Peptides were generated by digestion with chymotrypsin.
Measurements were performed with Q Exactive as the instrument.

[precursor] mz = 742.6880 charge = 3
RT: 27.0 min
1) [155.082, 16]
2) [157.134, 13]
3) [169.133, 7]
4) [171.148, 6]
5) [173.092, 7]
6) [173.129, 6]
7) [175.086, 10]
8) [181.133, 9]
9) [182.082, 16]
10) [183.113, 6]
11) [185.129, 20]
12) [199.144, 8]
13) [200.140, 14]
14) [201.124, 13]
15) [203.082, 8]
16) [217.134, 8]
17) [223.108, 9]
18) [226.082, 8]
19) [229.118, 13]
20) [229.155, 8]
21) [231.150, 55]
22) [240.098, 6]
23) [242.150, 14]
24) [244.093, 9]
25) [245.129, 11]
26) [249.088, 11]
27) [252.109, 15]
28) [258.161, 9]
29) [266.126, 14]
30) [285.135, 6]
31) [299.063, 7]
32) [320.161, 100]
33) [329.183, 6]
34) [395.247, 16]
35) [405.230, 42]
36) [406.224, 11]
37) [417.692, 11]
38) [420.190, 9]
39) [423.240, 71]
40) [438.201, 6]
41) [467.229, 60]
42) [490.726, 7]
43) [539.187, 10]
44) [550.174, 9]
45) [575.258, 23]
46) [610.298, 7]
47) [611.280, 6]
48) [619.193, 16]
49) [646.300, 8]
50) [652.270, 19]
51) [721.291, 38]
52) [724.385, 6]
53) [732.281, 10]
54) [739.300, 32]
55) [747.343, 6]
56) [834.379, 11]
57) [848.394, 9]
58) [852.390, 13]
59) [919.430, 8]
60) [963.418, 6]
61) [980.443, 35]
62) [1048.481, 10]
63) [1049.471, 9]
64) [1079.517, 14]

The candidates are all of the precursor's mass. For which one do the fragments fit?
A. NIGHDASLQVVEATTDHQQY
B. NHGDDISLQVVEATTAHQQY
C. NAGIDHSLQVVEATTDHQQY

Choice B, NHGDDISLQVVEATTAHQQY. b and y ions matched: 4 for A, 16 for B and 4 for C.

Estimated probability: 99%
What each peak is: b7-H2O+ 721.291, b9+ 980.443, b7+ 739.300, y4+ 575.258, b6+ 652.270, y1+ 182.082, b2+ 252.109, b10+ 1079.517, b8+ 852.390, b8-H2O+ 834.379, b8-H2O++ 417.692, y9+ 1048.481, b5+ 539.187, y3-H2O+ 420.190, y7+ 848.394, y8+ 919.430, y5+ 646.300, b9++ 490.726, internal SLQ 329.183, b9-NH3+ 963.418, y3+ 438.201, y6+ 747.343